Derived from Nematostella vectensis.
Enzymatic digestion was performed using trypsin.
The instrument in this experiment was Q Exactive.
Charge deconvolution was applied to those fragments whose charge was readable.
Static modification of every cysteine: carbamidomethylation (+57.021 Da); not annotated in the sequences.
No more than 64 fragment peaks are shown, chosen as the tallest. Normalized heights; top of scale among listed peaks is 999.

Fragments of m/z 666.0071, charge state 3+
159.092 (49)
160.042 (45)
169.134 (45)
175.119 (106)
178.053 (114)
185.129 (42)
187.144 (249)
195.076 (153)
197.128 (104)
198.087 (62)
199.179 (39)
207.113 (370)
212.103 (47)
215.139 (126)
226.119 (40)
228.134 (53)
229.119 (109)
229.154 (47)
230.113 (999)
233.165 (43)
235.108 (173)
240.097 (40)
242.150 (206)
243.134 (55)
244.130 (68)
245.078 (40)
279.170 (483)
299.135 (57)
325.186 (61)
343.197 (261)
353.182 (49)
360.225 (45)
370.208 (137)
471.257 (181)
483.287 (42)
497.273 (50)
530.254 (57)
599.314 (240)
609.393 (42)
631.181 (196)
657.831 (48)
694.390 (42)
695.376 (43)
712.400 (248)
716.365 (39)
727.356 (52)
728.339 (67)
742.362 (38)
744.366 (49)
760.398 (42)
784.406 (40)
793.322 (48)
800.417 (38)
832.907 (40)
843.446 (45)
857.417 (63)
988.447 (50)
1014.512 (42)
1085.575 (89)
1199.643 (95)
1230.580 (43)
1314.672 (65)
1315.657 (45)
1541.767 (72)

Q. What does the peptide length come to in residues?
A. A total of 18 residues.

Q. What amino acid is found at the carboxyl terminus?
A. The residue is leucine or isoleucine (L/I).

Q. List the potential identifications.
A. TQLQQLMDKLDSTGASFI (0.99)

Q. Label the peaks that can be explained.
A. b2 at 230.113; y2 at 279.170; SF-28 internal at 207.113; b3 at 343.197; b6 at 712.400; b5 at 599.314; QL internal at 242.150; b4 at 471.257; SF internal at 235.108; QLQ internal at 370.208; LD internal at 229.119; b10 at 1199.643; b14-18 at 1541.767; DK internal at 244.130; b11 at 1314.672; b3-18 at 325.186; b2-18 at 212.103; b7 at 843.446; b6-17 at 695.376; b6-18 at 694.390

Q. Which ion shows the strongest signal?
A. That's b2 at m/z 230.113, in other words the first 2 residues (TQ), charge 1+.

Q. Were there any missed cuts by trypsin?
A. 1 (after K9).

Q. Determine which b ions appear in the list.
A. b2, b3, b4, b5, b6, b7, b10 and b11.

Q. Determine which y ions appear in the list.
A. y2.